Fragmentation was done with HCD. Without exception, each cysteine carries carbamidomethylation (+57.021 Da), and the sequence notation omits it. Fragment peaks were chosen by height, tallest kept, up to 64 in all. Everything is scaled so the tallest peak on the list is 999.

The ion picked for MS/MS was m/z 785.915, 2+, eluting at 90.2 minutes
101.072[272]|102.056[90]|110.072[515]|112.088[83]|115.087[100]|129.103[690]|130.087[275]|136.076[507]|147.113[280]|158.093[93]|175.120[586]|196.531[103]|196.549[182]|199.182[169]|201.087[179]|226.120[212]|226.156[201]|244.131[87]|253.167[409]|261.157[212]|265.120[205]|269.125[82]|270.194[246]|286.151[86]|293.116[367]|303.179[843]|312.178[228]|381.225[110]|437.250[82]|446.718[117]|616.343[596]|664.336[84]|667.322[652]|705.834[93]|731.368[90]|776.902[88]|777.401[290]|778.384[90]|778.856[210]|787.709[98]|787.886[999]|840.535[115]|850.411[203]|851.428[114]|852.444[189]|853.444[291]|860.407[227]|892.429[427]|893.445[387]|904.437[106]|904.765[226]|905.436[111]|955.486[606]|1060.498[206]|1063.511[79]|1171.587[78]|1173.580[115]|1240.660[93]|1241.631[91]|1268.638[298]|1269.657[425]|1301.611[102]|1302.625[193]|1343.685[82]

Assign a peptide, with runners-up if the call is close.
LRQLAEEDLAQ(+0.98)QR
Match confidence: 0.99

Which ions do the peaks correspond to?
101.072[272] imm. Q|102.056[90] imm. E|110.072[515] ?|112.088[83] imm. R-NH3|115.087[100] ?|129.103[690] ?|130.087[275] ?|136.076[507] ?|147.113[280] ?|158.093[93] y_1-NH3|175.120[586] y_1|196.531[103] ?|196.549[182] ?|199.182[169] ?|201.087[179] ?|226.120[212] ?|226.156[201] ?|244.131[87] ?|253.167[409] b_2-NH3|261.157[212] ?|265.120[205] ?|269.125[82] ?|270.194[246] b_2|286.151[86] y_2-NH3|293.116[367] ?|303.179[843] y_2|312.178[228] ?|381.225[110] b_3-NH3|437.250[82] ?|446.718[117] ?|616.343[596] y_5|664.336[84] ?|667.322[652] ?|705.834[93] ?|731.368[90] y_6|776.902[88] precursor-H2O^2|777.401[290] precursor-NH3^2|778.384[90] ?|778.856[210] ?|787.709[98] ?|787.886[999] ?|840.535[115] ?|850.411[203] ?|851.428[114] ?|852.444[189] ?|853.444[291] ?|860.407[227] y_7|892.429[427] ?|893.445[387] ?|904.437[106] ?|904.765[226] ?|905.436[111] ?|955.486[606] b_8|1060.498[206] y_9|1063.511[79] ?|1171.587[78] ?|1173.580[115] y_10|1240.660[93] a_11|1241.631[91] ?|1268.638[298] b_11|1269.657[425] ?|1301.611[102] ?|1302.625[193] ?|1343.685[82] ?

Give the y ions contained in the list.
y1, y2, y5, y6, y7, y9 and y10.

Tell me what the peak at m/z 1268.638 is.
The ion at m/z 1268.638 is b_11, corresponding to the first 11 residues (LRQLAEEDLAQ), charge 1+.

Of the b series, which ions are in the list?
b2, b8 and b11.